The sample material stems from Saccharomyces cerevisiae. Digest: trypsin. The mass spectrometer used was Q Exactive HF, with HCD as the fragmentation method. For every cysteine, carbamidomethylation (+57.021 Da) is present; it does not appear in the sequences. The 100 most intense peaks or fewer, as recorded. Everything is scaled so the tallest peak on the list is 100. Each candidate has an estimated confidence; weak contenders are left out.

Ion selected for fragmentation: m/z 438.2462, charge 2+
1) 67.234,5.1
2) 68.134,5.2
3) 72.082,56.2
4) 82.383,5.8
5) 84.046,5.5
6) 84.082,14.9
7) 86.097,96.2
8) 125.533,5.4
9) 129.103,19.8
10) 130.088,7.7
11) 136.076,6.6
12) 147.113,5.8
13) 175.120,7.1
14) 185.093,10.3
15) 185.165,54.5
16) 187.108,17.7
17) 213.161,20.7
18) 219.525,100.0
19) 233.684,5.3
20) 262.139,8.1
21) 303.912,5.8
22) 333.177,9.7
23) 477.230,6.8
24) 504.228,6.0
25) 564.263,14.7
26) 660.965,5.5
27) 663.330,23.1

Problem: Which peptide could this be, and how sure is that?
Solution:
- VIVSGSADK (99%)

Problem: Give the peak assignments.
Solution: 147.113 -> y1 +K, 262.139 -> y2 +D, 333.177 -> y3 +A, 477.230 -> y5 +GS, 564.263 -> y6 +S, 663.330 -> y7 +V, 213.161 -> b2 +VI, 129.103 -> y1-H2O, 130.088 -> y1-NH3, 185.165 -> a2, 187.108 -> int. VS, 72.082 -> Imm-V, 84.082 -> Imm-K-NH3, 86.097 -> Imm-L/I

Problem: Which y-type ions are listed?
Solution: y1, y2, y3, y5, y6 and y7.

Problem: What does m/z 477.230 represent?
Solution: The annotation at m/z 477.230 is y5, which stands for the last 5 residues (GSADK), charge 1+.

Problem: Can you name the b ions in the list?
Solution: b2.